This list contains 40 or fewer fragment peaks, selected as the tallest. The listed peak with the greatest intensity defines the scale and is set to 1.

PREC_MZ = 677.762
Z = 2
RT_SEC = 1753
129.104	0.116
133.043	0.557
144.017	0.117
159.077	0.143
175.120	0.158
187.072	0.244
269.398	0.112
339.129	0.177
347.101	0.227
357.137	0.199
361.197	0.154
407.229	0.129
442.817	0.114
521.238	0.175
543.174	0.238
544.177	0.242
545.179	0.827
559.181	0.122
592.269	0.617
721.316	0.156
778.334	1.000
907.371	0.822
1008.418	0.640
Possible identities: {"ADC[Carbamidomethyl]TEGEAC[Carbamidomethyl]WR": "99%"}
Monoisotopic mass: 1353.5078 Da; Explained intensity: 69%; Backbone bonds with an ion: 9 of 10; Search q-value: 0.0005; Organism: Aspergillus oryzae; Order not shown by the fragments: A1-D2
Matched peaks:
* 133.043 = immonium C(cam)
* 159.077 = a2
* 175.120 = y1
* 187.072 = b2
* 347.101 = b3
* 361.197 = y2
* 521.238 = y3
* 559.181 = b5-H2O
* 592.269 = y4
* 721.316 = y5
* 778.334 = y6
* 907.371 = y7
* 1008.418 = y8

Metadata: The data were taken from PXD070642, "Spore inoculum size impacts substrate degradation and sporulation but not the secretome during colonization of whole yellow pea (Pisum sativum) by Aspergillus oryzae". The study covers Lathyrus oleraceus and Aspergillus oryzae RIB40. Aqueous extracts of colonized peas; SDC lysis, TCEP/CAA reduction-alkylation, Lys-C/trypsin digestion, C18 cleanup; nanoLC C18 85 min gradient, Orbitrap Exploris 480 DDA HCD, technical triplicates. Sample details: material: aqueous extract of colonized pea; time: 7 days; medium: whole yellow pea (solid-state fermentation). The peptides come from proteins digested with trypsin. MS instrument: Orbitrap Exploris 480.